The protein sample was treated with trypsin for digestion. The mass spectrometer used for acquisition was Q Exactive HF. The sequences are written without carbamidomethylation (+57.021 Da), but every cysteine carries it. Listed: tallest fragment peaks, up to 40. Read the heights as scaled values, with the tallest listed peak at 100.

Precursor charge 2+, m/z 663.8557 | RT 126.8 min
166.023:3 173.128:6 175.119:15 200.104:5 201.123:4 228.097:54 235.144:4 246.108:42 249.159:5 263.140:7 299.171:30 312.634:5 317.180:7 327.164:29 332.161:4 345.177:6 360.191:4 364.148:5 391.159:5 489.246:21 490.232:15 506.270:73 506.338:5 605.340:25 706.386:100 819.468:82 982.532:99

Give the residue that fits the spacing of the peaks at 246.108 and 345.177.
The two peaks differ by 99.069; this matches valine (V), residue mass 99.068.

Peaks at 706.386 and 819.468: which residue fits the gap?
Observed difference: 113.082. Matching residue: leucine or isoleucine (L/I). Residue mass: 113.084.

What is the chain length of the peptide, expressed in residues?
Its length is 12 residues.

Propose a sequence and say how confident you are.
SGTVYITVPYAR 99%

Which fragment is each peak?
[(175.119, "y1"), (506.270, "y4"), (605.340, "y5"), (706.386, "y6"), (819.468, "y7"), (982.532, "y8"), (246.108, "b3"), (345.177, "b4"), (489.246, "y4-NH3"), (228.097, "b3-H2O"), (327.164, "b4-H2O"), (490.232, "b5-H2O"), (317.180, "a4"), (173.128, "int(TV-CO)"), (201.123, "int(TV)"), (235.144, "int(VY-CO)"), (263.140, "int(VY)"), (332.161, "int(PYA)"), (360.191, "int(VPY)")]

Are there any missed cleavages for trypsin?
None.

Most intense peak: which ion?
The ion y6 gives the peak at m/z 706.386; it corresponds to the last 6 residues (TVPYAR), charge 1+.